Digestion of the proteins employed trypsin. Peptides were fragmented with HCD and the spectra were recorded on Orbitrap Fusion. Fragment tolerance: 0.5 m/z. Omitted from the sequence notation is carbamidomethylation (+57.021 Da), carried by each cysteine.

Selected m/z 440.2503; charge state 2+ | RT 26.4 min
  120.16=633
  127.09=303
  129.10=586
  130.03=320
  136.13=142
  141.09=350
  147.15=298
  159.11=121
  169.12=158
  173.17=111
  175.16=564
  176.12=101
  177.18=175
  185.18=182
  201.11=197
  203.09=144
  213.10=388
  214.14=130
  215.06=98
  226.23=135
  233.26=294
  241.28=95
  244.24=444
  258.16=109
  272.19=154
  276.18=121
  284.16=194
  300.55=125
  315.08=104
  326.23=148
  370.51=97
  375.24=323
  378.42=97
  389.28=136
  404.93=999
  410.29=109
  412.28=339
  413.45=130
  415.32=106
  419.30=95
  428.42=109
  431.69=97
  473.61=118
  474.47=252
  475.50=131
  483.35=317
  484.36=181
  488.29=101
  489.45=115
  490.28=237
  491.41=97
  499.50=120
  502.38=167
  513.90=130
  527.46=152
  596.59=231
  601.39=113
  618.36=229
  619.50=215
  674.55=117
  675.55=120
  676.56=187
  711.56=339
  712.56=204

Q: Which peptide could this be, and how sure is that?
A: APDIAPAPK [99%]

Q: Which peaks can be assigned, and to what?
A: y1-H2O (129.10); a2 (141.09); y1 (147.15); b2 (169.12); y2-H2O (226.23); y2 (244.24); b3 (284.16); y8²⁺ (404.93); y4 (412.28); y4 M+1 (413.45); y5 (483.35); b7-H2O (618.36); y7 (711.56); y7 M+1 (712.56)

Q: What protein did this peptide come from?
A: NADH-quinone oxidoreductase subunit B (nuoB, A9W1N2), residues 10 to 18.

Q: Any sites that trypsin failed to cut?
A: No missed cleavages.

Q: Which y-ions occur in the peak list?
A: y1, y2, y4, y5, y7 and y8.

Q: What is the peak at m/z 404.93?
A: Identity of m/z 404.93: y8²⁺ - the last 8 residues (PDIAPAPK), charge 2+.